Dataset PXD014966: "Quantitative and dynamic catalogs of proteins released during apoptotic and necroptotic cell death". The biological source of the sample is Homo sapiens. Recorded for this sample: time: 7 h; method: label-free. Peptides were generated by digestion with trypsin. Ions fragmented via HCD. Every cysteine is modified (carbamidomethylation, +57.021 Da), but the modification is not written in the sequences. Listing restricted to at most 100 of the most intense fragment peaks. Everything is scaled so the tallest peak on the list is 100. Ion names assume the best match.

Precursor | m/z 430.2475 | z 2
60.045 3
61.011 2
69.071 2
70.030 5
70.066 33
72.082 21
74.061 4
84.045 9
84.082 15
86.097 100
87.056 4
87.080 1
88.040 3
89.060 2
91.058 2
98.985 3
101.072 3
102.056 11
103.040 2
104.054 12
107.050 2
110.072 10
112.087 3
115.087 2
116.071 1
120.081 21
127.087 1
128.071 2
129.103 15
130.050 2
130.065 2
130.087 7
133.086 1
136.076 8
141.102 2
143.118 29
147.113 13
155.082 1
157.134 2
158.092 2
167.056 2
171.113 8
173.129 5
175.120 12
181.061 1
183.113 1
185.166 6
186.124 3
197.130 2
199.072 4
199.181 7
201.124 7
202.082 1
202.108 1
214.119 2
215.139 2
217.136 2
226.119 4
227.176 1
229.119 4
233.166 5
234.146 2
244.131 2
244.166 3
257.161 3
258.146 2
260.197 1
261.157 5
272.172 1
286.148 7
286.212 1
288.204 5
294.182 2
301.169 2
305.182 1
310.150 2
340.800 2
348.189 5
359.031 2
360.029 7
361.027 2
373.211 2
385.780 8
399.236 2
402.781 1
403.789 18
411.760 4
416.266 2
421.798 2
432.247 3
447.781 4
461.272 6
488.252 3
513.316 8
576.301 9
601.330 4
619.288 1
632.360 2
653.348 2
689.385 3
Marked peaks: 60.045 [immonium S], 84.082 [immonium K-NH3], 86.097 [immonium L/I], 87.056 [immonium N], 88.040 [immonium D], 129.103 [y1-H2O], 130.087 [y1-NH3], 143.118 [a2], 147.113 [y1], 171.113 [b2], 244.131 [y2-NH3], 261.157 [y2], 348.189 [y3], 461.272 [y4], 576.301 [y5], 689.385 [y6]
Proposed peptide: GLIDLSNK (99%)
PTMs: none; Elemental formula: C37H66N10O13; Theoretical neutral mass: 858.4811 Da; Error: -0.7 ppm; Matched intensity: 39%; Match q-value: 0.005; From protein: Protein ELYS (AHCTF1, Q8WYP5); Location: 649-656; Taxon: Homo sapiens; Observed mass: 858.480 Da